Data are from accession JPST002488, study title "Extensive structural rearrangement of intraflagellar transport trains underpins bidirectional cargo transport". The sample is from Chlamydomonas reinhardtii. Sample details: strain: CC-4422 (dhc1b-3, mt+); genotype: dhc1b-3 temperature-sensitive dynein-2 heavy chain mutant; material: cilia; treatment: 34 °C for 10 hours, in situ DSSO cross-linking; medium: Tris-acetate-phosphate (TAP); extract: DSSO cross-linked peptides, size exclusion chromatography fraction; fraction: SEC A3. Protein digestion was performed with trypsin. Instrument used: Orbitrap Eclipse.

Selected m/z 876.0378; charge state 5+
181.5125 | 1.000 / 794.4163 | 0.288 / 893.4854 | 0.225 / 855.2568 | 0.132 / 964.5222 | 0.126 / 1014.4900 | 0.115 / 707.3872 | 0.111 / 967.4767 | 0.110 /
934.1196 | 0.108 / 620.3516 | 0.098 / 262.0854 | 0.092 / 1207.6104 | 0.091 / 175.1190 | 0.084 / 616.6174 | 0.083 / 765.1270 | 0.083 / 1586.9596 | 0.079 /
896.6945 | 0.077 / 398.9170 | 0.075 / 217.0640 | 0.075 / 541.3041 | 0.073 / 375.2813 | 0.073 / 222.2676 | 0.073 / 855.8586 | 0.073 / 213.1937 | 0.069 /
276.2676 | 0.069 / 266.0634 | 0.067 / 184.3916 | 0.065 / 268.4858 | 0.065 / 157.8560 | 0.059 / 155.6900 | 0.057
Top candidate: M[+15.9949]NPEESSAHLLIC[+57.0215]SVYVAQDKPELAVSALDQAVSSNFAIR
Estimated confidence: 60%
Observed mass: 4375.153 Da
Peaks accounted for: 794.4163 y(7) | 893.4854 y(8) | 964.5222 y(9) | 707.3872 y(6) | 620.3516 y(5) | 262.0854 b(2) | 1207.6104 y(11) | 175.1190 y(1)